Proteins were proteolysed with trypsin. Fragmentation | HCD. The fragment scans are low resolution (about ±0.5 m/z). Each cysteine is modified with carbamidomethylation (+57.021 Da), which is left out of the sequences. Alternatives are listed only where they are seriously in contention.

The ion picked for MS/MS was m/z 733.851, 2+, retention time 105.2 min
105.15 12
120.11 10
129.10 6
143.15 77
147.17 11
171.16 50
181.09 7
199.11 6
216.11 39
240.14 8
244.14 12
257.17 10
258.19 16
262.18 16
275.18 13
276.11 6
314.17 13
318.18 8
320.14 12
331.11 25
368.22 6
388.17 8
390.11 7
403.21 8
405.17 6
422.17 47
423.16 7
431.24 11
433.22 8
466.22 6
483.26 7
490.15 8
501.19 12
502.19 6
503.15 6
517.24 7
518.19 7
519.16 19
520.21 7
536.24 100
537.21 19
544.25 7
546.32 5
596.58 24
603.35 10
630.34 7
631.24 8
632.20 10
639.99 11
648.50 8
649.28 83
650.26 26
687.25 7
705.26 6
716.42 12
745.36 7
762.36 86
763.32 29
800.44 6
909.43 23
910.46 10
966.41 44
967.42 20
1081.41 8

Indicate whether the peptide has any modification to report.
None to report.

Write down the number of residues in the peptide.
Residues: 13.

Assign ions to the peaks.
{"120.11": "immonium F", "129.10": "y1-H2O", "143.15": "a2", "147.17": "y1", "171.16": "b2", "240.14": "b3-H2O", "244.14": "y2-H2O", "258.19": "b3", "262.18": "y2", "368.22": "b4-H2O", "405.17": "y3-NH3", "422.17": "y3", "423.16": "y3 isotope", "483.26": "b5-H2O", "501.19": "b5", "518.19": "y4-H2O", "519.16": "y4-NH3", "520.21": "y4-NH3 isotope", "536.24": "y4", "537.21": "y4 isotope", "631.24": "y5-H2O", "632.20": "y5-NH3", "649.28": "y5", "650.26": "y5 isotope", "687.25": "b7-H2O", "745.36": "y6-NH3", "762.36": "y6", "763.32": "y6 isotope", "800.44": "b8-H2O", "909.43": "y7", "910.46": "y7 isotope", "966.41": "y8", "967.42": "y8 isotope", "1081.41": "y9"}

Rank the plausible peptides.
GLSQDGFLLNCDK
Confidence: 99%